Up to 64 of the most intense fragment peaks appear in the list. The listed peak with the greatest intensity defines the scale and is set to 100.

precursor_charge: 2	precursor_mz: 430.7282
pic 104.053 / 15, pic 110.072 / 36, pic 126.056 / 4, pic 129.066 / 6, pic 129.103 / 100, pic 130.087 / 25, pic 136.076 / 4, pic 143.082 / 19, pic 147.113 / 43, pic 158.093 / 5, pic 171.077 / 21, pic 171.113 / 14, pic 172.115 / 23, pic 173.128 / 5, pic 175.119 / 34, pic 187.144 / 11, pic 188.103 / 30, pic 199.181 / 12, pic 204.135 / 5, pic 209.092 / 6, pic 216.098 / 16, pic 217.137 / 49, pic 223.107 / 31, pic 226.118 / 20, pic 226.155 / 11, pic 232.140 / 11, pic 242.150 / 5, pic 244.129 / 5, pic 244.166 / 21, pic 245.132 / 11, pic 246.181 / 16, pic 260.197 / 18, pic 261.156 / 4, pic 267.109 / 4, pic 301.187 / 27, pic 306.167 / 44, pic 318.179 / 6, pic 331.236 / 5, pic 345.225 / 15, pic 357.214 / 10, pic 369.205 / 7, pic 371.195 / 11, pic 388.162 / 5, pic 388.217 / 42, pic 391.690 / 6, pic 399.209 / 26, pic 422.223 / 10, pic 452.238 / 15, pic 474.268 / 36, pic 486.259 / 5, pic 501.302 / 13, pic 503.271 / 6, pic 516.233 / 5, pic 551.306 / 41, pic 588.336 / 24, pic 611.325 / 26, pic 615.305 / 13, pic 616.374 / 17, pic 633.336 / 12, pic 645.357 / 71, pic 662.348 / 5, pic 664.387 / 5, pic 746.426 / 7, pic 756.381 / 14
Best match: NTGSISGPK
Conf.: confident
Modified residues: none | Bond coverage: 7 of 8 | Protein: Solute carrier family 12 member 1 (SLC12A1, Q13621) | Location: 117-125 | Taxon: Homo sapiens | Precursor neutral mass: 859.442 Da | Residues the ladder does not order: N1-T2
Ion assignments: 147.113 = y1, 244.166 = y2, 301.187 = y3, 388.217 = y4, 501.302 = y5, 588.336 = y6, 645.357 = y7, 216.098 = b2, 129.103 = y1-H2O, 130.087 = y1-NH3, 226.155 = y2-H2O, 371.195 = y4-NH3, 242.150 = y5-H2O++, 188.103 = a2
Probably mixed in: SYHEIGR, 2+, precursor 431.21. Ions: 175.119 = y1, 232.140 = y2, 345.225 = y3, 388.162 = b3, 474.268 = y4, 611.325 = y5

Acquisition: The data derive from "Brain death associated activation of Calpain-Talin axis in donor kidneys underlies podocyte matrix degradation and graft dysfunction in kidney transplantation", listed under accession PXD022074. The biological material was derived from Homo sapiens. The sample: run type: fraction series; material: kidney cortex biopsy, pooled; fraction: gel slice 07. Protein cleavage by trypsin. Spectra were acquired on Q Exactive HF.